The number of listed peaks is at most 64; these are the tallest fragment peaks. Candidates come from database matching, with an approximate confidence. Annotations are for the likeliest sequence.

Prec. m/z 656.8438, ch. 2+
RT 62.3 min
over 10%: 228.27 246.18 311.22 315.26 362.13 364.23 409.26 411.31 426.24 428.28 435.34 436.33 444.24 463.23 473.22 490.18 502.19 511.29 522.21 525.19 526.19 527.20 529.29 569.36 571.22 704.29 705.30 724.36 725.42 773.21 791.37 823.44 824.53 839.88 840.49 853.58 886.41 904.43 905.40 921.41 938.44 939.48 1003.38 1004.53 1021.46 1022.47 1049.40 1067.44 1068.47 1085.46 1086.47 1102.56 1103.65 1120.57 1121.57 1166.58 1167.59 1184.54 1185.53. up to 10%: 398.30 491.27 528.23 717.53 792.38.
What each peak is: y2 +VK (246.18), y3 +Y (409.26), y4 +L (522.21), y6 +DS (724.36), y7 +V (823.44), y8 +D (938.44), y9 +M[+15.9949] (1085.46), y10 +V (1184.54), b4 (490.18), b6 +VD (704.29), b7 +S (791.37), b8 +L (904.43), b9 +Y (1067.44), b10 +V (1166.58), y8-NH3 (921.41), b4-NH3 (473.22), b5-H2O (571.22), b8-H2O (886.41), b9-H2O (1049.40), b4+i (491.27), b6+i (705.30), y6+i (725.42), b7+i (792.38), y7+i (824.53), b8+i (905.40), y8+i (939.48), b9+i (1068.47), y9+i (1086.47), b10+i (1167.59), y10+i (1185.53)
Assignment: KVM[+15.9949]DVDSLYVK
Reliability: 99%
Molecular formula: C58H97N13O19S | Calculated mass: 1311.6744 Da | Precursor error: -1.1 ppm | Bonds covered: 10 of 10 | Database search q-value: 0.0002 | Protein match: Large ribosomal subunit protein uL22 (rplV, Q6MJ19) | Precursor neutral mass: 1311.673 Da | Residues whose order the peaks leave open: none

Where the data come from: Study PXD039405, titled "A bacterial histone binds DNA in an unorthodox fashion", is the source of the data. Sample conditions: organism: Bdellovibrio bacteriovorus; material: cells; extract: sucrose gradient top fraction (soluble cytosolic proteins); method: LTQ Orbitrap Velos, CID, 120 min stepped gradient. The proteins were cleaved with trypsin. The peptide ions were fragmented by CID. Fragment m/z values are accurate only to about 0.5.